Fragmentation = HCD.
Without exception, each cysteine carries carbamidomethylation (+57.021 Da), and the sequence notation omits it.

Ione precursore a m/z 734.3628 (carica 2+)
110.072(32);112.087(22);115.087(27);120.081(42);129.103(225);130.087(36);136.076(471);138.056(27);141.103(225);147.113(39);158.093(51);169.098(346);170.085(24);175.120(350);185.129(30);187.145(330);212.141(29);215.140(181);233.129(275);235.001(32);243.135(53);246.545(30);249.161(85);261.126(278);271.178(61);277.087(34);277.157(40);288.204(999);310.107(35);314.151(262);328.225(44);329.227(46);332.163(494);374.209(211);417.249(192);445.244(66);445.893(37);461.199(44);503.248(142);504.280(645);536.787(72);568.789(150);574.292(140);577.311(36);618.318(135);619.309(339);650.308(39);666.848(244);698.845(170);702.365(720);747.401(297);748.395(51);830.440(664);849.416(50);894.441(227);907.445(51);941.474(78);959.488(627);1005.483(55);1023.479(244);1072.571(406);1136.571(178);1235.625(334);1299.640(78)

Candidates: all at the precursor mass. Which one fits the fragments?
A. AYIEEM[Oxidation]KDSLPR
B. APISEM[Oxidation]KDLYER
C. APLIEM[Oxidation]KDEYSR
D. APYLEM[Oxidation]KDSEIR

Pick D, APYLEM[Oxidation]KDSEIR.

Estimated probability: 0.99
Annotation:
112.087,imm(R-NH3)
136.076,imm(Y)
141.103,a2
158.093,y1-NH3
169.098,b2
175.120,y1
215.140,internal LE-CO
233.129,internal PY-CO
243.135,internal LE
249.161,internal YL-CO
261.126,internal PY
271.178,y2-NH3
277.087,internal EM[Oxidation]
277.157,internal YL
288.204,y2
314.151,b3-H2O
332.163,b3
374.209,y6²⁺
417.249,y3
445.244,b4
504.280,y4
536.787,y9-CH4SO²⁺
568.789,y9²⁺
574.292,b5
618.318,y10-CH4SO²⁺
619.309,y5
650.308,y10²⁺
666.848,y11-CH4SO²⁺
698.845,y11²⁺
702.365,parent-CH4SO²⁺
747.401,y6
830.440,y7-CH4SO
849.416,b7
894.441,y7
959.488,y8-CH4SO
1005.483,y8-H2O
1023.479,y8
1072.571,y9-CH4SO
1136.571,y9
1235.625,y10-CH4SO
1299.640,y10